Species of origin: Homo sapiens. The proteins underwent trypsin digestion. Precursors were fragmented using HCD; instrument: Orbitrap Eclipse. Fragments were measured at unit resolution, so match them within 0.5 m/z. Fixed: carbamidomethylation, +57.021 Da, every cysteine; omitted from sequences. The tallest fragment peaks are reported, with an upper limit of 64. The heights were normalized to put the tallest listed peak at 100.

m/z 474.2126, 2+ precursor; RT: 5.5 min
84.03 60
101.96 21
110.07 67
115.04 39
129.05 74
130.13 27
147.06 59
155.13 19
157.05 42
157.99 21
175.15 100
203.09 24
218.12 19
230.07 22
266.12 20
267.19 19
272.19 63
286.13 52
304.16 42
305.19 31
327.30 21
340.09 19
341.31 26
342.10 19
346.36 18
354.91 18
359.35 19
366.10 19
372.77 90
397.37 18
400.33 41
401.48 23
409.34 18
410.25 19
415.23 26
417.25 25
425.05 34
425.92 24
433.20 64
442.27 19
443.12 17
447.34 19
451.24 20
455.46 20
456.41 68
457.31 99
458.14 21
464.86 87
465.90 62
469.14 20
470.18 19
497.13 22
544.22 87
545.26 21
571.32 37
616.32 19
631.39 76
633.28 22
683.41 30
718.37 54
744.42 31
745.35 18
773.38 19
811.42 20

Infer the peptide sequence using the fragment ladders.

Precursor at m/z 474.2126 and 2+, hence neutral mass 946.411 Da.

y ions read from the C-terminal end; the starting point is water plus a proton (19.018):
y1 175.15: +156.13 = R
y3 400.33: +225.18 = possibly K/Q + P
y4 457.31: +56.98 = G
y5 544.22: +86.91 = S
y6 631.39: +87.17 = S
y7 718.37: +86.98 = S
Step from the final y ion to the whole peptide (MH+): 229.05 = possibly D + N, or K/Q + T

b ladder (N-terminus first), start = proton (1.007):
b? 115.04: +114.03 = a mass that would fit N, or G + G
b? 230.07: +115.03 = D
b? 773.38: +543.31 = residues left unassigned
From the end of the b ladder to the whole peptide (MH+, less water): 156.03 = R

Reading, N- to C-terminus: <gap 114.03>DSSSG<gap 225.18>R (unresolved stretches are given as masses).

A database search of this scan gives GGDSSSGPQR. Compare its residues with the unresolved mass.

114.03: GG, 114.043 by calculation
225.18: PQ, 225.111 by calculation
Total: 946.410 Da calculated, 946.411 Da from the precursor.

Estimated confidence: very high, 99%
Peaks accounted for:
m/z 115.04: b2
m/z 157.05: y1-H2O
m/z 175.15: y1
m/z 230.07: b3
m/z 400.33: y3
m/z 417.25: y8²⁺
m/z 457.31: y4
m/z 458.14: y4 isotope
m/z 544.22: y5
m/z 545.26: y5 isotope
m/z 631.39: y6
m/z 718.37: y7
m/z 773.38: b9